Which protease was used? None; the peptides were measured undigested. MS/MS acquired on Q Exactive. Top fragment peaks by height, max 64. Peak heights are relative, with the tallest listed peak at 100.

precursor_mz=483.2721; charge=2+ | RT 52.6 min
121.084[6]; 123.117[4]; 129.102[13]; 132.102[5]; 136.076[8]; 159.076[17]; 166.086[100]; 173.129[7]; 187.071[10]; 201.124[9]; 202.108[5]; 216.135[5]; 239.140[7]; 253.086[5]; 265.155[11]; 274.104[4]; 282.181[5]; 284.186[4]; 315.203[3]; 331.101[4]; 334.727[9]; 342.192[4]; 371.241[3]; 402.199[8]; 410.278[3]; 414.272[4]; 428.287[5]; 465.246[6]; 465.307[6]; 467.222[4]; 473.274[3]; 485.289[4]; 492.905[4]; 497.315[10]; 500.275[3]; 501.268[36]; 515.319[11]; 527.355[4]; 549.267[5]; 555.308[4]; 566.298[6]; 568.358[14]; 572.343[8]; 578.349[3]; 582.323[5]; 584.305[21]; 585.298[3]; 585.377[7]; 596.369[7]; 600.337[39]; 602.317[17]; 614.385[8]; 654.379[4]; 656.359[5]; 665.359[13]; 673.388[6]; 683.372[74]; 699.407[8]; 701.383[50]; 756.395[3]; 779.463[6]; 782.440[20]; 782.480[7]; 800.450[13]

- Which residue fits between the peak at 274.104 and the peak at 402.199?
  Between the peaks lies a gap of 128.095, matching lysine (K), for which the residue mass is 128.095.

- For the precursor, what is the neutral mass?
  964.530 Da, where the mass equals 2 times (m/z − 1.00728).

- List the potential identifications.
  DASKVVTVF
How sure: 0.99

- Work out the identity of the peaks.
  166.086 → y1
265.155 → y2
779.463 → y7
187.071 → b2
274.104 → b3
402.199 → b4
501.268 → b5
600.337 → b6
701.383 → b7
800.450 → b8
582.323 → b6-H2O
683.372 → b7-H2O
342.192 → b7-H2O++
782.440 → b8-H2O
159.076 → a2
473.274 → a5
572.343 → a6
673.388 → a7
173.129 → int VT-CO
201.124 → int VT
216.135 → int SK
315.203 → int SKV
414.272 → int SKVV
428.287 → int KVVT

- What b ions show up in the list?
  b2, b3, b4, b5, b6, b7 and b8.

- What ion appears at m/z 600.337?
  At m/z 600.337 the ion is b6, which denotes the first 6 residues (DASKVV), charge 1+.